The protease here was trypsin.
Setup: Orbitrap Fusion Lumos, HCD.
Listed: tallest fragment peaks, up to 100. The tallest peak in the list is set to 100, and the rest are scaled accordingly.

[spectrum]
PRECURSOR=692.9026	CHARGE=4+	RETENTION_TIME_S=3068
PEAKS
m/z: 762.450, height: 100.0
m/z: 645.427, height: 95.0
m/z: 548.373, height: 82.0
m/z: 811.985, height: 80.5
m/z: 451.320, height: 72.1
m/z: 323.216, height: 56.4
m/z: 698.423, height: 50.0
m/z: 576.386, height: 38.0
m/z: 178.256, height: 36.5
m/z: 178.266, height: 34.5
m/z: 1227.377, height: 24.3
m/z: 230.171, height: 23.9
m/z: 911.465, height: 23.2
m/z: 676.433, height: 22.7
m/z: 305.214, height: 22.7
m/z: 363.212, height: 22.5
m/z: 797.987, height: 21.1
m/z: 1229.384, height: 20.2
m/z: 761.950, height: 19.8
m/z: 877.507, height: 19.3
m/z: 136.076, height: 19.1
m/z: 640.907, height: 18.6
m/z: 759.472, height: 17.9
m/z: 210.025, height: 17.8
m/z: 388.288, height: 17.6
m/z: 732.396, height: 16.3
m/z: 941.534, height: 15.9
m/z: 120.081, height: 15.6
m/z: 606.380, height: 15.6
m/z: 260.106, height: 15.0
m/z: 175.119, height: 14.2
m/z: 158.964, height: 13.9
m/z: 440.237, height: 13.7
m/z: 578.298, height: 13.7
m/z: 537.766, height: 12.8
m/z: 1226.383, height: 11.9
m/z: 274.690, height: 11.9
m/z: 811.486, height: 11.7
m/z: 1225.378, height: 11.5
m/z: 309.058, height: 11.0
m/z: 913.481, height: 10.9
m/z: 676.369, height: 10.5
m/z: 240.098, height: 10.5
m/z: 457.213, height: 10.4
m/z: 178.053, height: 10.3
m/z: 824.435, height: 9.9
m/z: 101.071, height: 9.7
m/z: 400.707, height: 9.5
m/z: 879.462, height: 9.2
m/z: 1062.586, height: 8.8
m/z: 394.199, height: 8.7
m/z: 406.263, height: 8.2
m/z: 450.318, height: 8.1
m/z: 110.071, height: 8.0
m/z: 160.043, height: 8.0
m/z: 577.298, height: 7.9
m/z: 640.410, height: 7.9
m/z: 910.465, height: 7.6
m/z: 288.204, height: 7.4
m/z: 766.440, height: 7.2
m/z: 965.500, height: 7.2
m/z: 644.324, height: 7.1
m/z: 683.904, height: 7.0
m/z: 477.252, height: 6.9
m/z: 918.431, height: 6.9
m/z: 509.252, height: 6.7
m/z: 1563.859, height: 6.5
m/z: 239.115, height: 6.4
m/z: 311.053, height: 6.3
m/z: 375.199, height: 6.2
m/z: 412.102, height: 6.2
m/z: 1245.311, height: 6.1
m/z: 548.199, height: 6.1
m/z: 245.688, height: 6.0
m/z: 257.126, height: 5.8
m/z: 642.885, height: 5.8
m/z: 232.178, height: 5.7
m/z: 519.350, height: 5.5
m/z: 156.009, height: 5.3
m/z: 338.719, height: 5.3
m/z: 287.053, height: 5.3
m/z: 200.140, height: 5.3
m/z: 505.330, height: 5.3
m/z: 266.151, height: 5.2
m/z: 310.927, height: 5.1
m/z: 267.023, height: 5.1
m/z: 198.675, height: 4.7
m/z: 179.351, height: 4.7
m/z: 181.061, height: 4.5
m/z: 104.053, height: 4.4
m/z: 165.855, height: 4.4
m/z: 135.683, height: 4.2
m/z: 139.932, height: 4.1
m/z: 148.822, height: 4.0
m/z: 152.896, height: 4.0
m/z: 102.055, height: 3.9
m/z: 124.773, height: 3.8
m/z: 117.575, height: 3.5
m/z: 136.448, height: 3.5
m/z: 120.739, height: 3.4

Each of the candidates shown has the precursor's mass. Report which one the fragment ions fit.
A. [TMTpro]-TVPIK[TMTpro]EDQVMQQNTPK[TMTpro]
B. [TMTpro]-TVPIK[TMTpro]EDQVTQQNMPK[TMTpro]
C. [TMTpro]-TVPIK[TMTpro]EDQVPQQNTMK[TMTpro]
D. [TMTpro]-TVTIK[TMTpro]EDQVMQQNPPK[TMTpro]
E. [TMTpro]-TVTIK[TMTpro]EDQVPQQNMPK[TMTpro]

Select D ([TMTpro]-TVTIK[TMTpro]EDQVMQQNPPK[TMTpro]).

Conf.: 0.99
Peaks accounted for: 101.071: immonium Q; 102.055: immonium E; 104.053: immonium M; 257.126: int QQ; 260.106: int MQ; 274.690: y2^2; 305.214: cleaved tag; 323.216: y3^2; 406.263: b1; 451.320: y1; 505.330: b2; 548.373: y2; 576.386: b5^2; 606.380: b3; 640.907: b6^2; 645.427: y3; 698.423: b7^2; 759.472: y4; 762.450: b8^2; 811.985: b9^2; 877.507: b10^2; 941.534: b11^2; 1062.586: b13^2